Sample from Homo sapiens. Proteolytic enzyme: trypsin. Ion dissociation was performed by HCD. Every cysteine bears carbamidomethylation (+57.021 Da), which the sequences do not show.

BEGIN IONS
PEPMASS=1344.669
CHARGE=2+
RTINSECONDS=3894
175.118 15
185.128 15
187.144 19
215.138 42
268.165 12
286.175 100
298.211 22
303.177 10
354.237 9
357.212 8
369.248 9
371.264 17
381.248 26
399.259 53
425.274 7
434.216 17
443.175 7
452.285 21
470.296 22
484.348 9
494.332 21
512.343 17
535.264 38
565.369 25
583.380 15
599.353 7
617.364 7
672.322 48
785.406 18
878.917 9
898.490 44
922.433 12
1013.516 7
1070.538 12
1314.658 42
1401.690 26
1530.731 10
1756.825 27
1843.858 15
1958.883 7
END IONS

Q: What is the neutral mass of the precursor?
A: The expression (m/z − 1.00728) × 2 evaluates to 2687.323 Da.

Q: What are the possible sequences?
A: TLALLAFDSPEESPFGDLLHTMQR (prob. 0.99)

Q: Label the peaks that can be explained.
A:
175.118,y1
303.177,y2
434.216,y3
535.264,y4
672.322,y5
785.406,y6
898.490,y7
1013.516,y8
1070.538,y9
1314.658,y11
1401.690,y12
1530.731,y13
1756.825,y15
878.917,y15++
1843.858,y16
922.433,y16++
1958.883,y17
215.138,b2
286.175,b3
399.259,b4
512.343,b5
583.380,b6
268.165,b3-H2O
381.248,b4-H2O
494.332,b5-H2O
565.369,b6-H2O
187.144,a2
371.264,a4
484.348,a5
185.128,internal-LA
298.211,internal-LAL
369.248,internal-ALLA
443.175,internal-SPEE